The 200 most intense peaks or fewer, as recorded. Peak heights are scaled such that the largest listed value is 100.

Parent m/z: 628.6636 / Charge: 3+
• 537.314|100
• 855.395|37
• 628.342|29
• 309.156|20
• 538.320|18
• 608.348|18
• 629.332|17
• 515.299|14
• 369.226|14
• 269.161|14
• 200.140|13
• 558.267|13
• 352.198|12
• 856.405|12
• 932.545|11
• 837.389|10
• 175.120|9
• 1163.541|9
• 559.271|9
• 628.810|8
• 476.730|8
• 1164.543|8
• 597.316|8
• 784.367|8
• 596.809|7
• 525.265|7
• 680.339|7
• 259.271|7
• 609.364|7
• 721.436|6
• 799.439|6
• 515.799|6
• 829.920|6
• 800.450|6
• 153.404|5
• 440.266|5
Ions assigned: 175.12 is y1 +R, 369.23 is y3 +PP, 440.27 is y4 +A, 537.31 is y5 +P, 269.16 is y5++, 608.35 is y6 +A, 721.44 is y7 +L, 932.55 is y9 +PN, 515.30 is y10++ +P, 558.27 is b5, 784.37 is b7 +PE, 855.40 is b8 +A, 476.73 is b9++ +P, 525.27 is b10++ +P, 1163.54 is b11 +N, 352.20 is y3-NH3, 837.39 is b8-H2O, 309.16 is int PPN, 515.80 is y10++ isotope, 538.32 is y5 isotope, 559.27 is b5 isotope, 856.41 is b8 isotope, 1164.54 is b11 isotope
First choice: ATFHTPEAPPNLAPAPPR
ID confidence: near certain
Also possible: nothing close
PTMs: none | Precursor error: -0.0 ppm | Explained intensity: 74% | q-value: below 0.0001 | Neutral mass: 1882.969 Da | Order taken from the database: A1-T5, P6-E7

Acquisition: The analysed material came from Mus musculus. Protein digestion was performed with trypsin. Peptides were fragmented with HCD and the spectra were recorded on Orbitrap Exploris 480.